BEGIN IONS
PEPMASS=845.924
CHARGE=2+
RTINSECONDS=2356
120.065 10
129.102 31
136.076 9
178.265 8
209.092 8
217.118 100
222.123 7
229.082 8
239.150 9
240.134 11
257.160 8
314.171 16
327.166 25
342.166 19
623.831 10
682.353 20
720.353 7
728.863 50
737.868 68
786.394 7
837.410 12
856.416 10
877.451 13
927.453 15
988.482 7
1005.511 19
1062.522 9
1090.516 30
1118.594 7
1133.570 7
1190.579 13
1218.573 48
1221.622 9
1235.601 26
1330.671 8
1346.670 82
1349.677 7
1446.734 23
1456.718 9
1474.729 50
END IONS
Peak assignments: 120.065 [y(1)], 217.118 [y(2)], 1221.622 [y(10)], 1349.677 [y(11)], 229.082 [b(2)], 342.166 [b(3)], 856.416 [b(7)], 927.453 [b(8)], 1090.516 [b(9)], 1218.573 [b(10)], 1346.670 [b(11)], 1474.729 [b(12)], 737.868 [b(12)(2+)], 786.394 [b(13)(2+)], 327.166 [y(3)-18], 1456.718 [b(12)-18], 728.863 [b(12)-18(2+)], 314.171 [a(3)], 1062.522 [a(9)], 1190.579 [a(10)], 1446.734 [a(12)], 837.410 [prec-17(2+)], 257.160 [int QK], 136.076 [imm Y]
Proposed peptide: [+42.0106]-ADIQTERAYQKQPT
Posterior probability: 0.99
Also possible: n/a
Elemental formula: C72H115N21O26
Calculated mass: 1689.8322 Da
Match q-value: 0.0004
Organism: Homo sapiens
Measured neutral mass: 1689.833 Da
Residues the ladder does not order: A1-D2, T5-R7

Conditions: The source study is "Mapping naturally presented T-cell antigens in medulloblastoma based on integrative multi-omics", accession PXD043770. Organism: Homo sapiens. The sample: material: brain tumor tissue; clinical group: medulloblastoma; extract: HLA class II immunoprecipitation (Tü39 and L243). Note that the peptides were measured with no protease digestion. Mass spectrometer Orbitrap Fusion Lumos, fragmentation HCD.